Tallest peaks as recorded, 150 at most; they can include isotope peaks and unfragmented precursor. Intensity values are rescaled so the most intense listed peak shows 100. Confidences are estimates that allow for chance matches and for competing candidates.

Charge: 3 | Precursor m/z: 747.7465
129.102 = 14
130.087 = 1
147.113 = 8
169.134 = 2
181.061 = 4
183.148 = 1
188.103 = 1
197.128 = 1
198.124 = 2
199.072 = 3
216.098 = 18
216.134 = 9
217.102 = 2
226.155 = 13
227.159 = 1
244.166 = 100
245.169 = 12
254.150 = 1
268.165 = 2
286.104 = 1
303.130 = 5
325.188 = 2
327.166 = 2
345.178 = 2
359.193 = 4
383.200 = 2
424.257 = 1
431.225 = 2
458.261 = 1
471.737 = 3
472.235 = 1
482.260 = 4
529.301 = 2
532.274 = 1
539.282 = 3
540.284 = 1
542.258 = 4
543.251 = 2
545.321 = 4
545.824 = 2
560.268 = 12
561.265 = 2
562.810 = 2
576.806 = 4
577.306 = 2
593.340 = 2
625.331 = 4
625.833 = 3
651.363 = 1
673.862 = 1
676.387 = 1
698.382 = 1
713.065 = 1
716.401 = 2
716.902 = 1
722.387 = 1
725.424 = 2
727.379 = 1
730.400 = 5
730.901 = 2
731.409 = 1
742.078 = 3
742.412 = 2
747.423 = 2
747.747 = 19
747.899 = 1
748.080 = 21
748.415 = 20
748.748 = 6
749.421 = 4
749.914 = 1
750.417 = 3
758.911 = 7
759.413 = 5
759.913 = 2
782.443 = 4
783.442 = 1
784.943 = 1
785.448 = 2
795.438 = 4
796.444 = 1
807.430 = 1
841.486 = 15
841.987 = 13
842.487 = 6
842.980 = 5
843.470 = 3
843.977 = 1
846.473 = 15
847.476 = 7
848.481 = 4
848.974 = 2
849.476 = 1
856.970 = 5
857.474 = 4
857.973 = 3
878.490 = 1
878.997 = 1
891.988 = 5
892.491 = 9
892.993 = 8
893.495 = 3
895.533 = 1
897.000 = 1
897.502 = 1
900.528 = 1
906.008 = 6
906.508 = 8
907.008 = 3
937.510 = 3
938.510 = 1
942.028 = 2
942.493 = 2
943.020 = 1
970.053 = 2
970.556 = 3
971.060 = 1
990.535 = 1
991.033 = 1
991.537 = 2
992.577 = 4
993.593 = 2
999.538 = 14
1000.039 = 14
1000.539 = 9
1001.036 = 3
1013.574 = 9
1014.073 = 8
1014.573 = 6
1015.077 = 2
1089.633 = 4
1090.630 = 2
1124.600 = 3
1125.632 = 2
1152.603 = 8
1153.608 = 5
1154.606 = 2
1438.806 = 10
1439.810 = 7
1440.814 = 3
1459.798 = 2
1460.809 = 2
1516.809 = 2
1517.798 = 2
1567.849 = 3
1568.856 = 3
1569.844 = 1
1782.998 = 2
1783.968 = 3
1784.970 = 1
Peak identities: 147.113 (y1), 244.166 (y2), 359.193 (y3), 458.261 (y4), 529.301 (y5), 725.424 (y7), 782.443 (y8), 895.533 (y9), 992.577 (y10), 1089.633 (y11), 545.321 (y11²⁺), 841.486 (y16²⁺), 906.008 (y17²⁺), 970.053 (y18²⁺), 1013.574 (y19²⁺), 216.098 (b2), 303.130 (b3), 431.225 (b4), 560.268 (b5), 471.737 (b8²⁺), 1152.603 (b10), 576.806 (b10²⁺), 625.331 (b11²⁺), 673.862 (b12²⁺), 1459.798 (b13), 730.400 (b13²⁺), 1516.809 (b14), 758.911 (b14²⁺), 807.430 (b15²⁺), 856.970 (b16²⁺), 1783.968 (b17), 892.491 (b17²⁺), 942.028 (b18²⁺), 999.538 (b19²⁺), 129.102 (y1-H2O), 130.087 (y1-NH3), 226.155 (y2-H2O), 897.000 (y17-H2O²⁺), 199.072 (b2-NH3), 286.104 (b3-NH3), 542.258 (b5-H2O), 990.535 (b19-H2O²⁺), 188.103 (a2), 532.274 (a5), 1124.600 (a10), 742.078 (precursor-NH3³⁺), 747.747 (precursor³⁺), 169.134 (int(PV-CO)), 197.128 (int(PV)), 198.124 (int(SK-H2O)), 216.134 (int(SK)), 254.150 (int(GPV)), 268.165 (int(PLG)), 325.188 (int(GPVA)), 327.166 (int(SKE-H2O)), 345.178 (int(SKE)), 482.260 (int(PVAVD)), 593.340 (int(PERPL)), 217.102 (b2 M+1), 227.159 (y2-H2O M+1), 245.169 (y2 M+1), 472.235 (b8²⁺ M+1), 545.824 (y11²⁺ M+1), 577.306 (b10²⁺ M+1), 625.833 (b11²⁺ M+1), 730.901 (b13²⁺ M+1), 731.409 (b13²⁺ M+2), 742.412 (precursor-NH3³⁺ M+1), 748.080 (precursor³⁺ M+1), 748.415 (precursor³⁺ M+2), 748.748 (precursor³⁺ M+3), 759.413 (b14²⁺ M+1), 759.913 (b14²⁺ M+2), 783.442 (y8 M+1), 841.987 (y16²⁺ M+1), 842.487 (y16²⁺ M+2), 857.474 (b16²⁺ M+1), 857.973 (b16²⁺ M+2), 892.993 (b17²⁺ M+1), 893.495 (b17²⁺ M+2), 897.502 (y17-H2O²⁺ M+1), 906.508 (y17²⁺ M+1), 907.008 (y17²⁺ M+2), 970.556 (y18²⁺ M+1), 971.060 (y18²⁺ M+2), 991.033 (b19-H2O²⁺ M+1), 991.537 (b19-H2O²⁺ M+2), 1000.039 (b19²⁺ M+1), 1000.539 (b19²⁺ M+2), 1001.036 (b19²⁺ M+3), 1014.073 (y19²⁺ M+1), 1014.573 (y19²⁺ M+2), 1015.077 (y19²⁺ M+3), 1090.630 (y11 M+1), 1153.608 (b10 M+1), 1154.606 (b10 M+2), 1460.809 (b13 M+1), 1784.970 (b17 M+1)
Call: SQSKEPERPLPPLGPVAVDPK 0.99
Modified residues: none | Monoisotopic mass: 2240.2165 Da | Precursor mass error: +0.5 ppm | Intensity explained: 80%

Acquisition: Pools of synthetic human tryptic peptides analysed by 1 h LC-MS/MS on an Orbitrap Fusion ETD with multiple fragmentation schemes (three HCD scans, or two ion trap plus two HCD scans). Recorded for this sample: run type: standard. The spectra were recorded with HCD fragmentation. Sample: chemically synthesised peptides.